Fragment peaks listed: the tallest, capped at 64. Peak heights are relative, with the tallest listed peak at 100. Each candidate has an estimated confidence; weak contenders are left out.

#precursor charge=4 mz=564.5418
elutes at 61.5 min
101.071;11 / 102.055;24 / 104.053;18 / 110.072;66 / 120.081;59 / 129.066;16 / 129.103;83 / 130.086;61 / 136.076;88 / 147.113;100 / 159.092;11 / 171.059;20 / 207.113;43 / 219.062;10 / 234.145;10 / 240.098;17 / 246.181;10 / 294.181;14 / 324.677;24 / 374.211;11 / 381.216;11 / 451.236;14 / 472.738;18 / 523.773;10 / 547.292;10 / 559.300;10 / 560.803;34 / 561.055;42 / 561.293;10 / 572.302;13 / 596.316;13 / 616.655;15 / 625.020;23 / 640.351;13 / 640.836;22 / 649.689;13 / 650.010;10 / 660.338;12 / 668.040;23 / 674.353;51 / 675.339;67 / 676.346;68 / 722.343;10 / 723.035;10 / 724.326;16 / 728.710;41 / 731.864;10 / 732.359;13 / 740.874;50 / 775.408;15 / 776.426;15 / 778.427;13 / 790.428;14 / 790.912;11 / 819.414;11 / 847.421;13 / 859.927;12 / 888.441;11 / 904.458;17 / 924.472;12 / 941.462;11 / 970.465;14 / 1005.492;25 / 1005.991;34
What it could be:
1. AYGRDIVEAHYRACLYAGVK (almost certain, 99%)
Elemental formula: C101H155N29O28S | Error: +2.8 ppm | Matched intensity: 57% | Bonds covered: 11 of 19 | Observed mass: 2254.138 Da | Order taken from the database: G3-I6, Y11-L15, A17-G18
Matched peaks:
internal-AG-CO	101.071
imm. E	102.055
imm. H	110.072
internal-AG	129.066
y1-H2O	129.103
y1-NH3	130.086
imm. Y	136.076
y1	147.113
a2	207.113
y2	246.181
y12 3+	451.236
y10 2+	572.302
y11 2+	640.836
y18 3+	674.353
b6	676.346
y19 3+	728.710
y13-H2O 2+	731.864
y13-NH3 2+	732.359
y13 2+	740.874
b7	775.408
b15 2+	859.927
b8	904.458
b16 2+	941.462
b18 2+	1005.492
b18 2+ iso1	1005.991

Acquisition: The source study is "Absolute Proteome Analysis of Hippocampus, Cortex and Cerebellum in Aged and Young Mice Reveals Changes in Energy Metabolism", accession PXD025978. The sample was sourced from Mus musculus. Brain regions lysed in SDS; MED FASP digestion with LysC then trypsin without cysteine alkylation; LC-MS/MS on Q Exactive HF; MaxQuant analysis with total protein approach quantification. Experimental condition: strain: C57BL/10J; extract: SDS lysate, MED FASP LysC and trypsin digest. The digesting enzyme was trypsin. Recorded with HCD fragmentation (instrument: Q Exactive HF).